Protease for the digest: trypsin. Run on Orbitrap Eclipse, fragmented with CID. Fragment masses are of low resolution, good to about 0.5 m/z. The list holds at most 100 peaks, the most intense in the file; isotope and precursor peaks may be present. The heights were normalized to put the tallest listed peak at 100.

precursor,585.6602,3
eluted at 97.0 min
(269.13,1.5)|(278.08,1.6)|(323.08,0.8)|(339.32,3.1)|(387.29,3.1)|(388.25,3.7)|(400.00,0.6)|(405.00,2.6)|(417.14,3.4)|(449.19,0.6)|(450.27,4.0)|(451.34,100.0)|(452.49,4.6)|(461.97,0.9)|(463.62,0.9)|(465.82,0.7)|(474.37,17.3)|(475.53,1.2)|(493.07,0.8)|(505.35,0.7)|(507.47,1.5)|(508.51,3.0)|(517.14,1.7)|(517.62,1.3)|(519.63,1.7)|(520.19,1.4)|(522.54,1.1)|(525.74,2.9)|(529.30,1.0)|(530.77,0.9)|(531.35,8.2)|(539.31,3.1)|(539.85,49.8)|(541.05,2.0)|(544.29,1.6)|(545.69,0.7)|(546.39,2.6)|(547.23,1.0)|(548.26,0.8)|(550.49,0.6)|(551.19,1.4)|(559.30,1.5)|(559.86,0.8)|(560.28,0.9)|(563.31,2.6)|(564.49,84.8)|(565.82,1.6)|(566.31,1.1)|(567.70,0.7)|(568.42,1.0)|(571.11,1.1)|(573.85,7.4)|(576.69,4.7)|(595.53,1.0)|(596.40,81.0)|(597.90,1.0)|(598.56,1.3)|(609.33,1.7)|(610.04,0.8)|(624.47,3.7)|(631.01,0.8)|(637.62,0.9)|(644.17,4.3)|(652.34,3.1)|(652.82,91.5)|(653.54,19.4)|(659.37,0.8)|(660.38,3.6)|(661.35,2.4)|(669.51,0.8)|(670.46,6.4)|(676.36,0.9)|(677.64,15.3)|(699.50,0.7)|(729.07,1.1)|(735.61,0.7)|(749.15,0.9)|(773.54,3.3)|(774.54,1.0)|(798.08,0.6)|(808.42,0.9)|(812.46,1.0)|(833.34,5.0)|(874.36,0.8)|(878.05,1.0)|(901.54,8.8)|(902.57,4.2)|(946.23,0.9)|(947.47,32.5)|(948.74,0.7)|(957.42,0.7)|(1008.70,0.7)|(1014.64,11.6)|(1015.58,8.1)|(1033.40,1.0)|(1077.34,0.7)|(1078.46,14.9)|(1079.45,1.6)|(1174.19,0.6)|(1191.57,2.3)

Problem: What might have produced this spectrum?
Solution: (tmtpro)-SDYYNMLLK(tmtpro)
Estimated probability: 99%

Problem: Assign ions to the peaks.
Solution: y3(2+) = 339.32 | y4(2+) = 405.00 | b4(2+) = 417.14 | y1 = 451.34 | y1 iso1 = 452.49 | b5(2+) = 474.37 | b6(2+) = 539.85 | y2-H2O = 546.39 | y2-H2O iso1 = 547.23 | y2 = 564.49 | b7(2+) = 596.40 | b3-H2O = 652.34 | b8(2+) = 652.82 | b3 = 670.46 | y3 = 677.64 | b4 = 833.34 | b5 = 947.47 | b6 = 1078.46 | b6 iso1 = 1079.45 | b7 = 1191.57